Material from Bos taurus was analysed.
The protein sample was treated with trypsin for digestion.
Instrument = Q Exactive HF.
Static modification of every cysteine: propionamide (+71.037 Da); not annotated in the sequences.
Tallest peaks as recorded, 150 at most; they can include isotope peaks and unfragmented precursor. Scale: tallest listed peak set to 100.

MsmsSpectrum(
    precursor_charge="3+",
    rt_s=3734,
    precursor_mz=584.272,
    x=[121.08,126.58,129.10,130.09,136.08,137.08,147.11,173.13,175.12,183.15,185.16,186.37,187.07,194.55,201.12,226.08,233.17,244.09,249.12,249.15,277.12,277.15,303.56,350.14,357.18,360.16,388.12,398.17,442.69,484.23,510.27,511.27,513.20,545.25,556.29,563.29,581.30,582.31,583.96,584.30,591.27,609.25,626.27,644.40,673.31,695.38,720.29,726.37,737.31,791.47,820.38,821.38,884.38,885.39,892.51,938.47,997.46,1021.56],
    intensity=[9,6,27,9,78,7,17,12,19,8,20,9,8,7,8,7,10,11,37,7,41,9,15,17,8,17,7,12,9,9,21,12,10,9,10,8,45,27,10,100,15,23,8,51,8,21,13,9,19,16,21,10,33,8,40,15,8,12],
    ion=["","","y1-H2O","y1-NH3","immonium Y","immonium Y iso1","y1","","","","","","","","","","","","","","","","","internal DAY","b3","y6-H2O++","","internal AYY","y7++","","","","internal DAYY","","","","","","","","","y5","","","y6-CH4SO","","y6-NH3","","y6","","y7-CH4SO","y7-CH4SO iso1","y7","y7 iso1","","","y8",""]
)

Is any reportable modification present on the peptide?
Yes, it has oxidation on M11.

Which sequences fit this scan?
  LQDAYYIFQEM(+15.99)ADK, probability 99%

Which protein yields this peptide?
Coatomer subunit epsilon (COPE, Q28104), residues 198 to 211.

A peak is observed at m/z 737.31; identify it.
The peak at m/z 737.31 is assigned to y6, which represents the last 6 residues (QEMADK), charge 1+.

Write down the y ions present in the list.
y1, y5, y6, y7 and y8.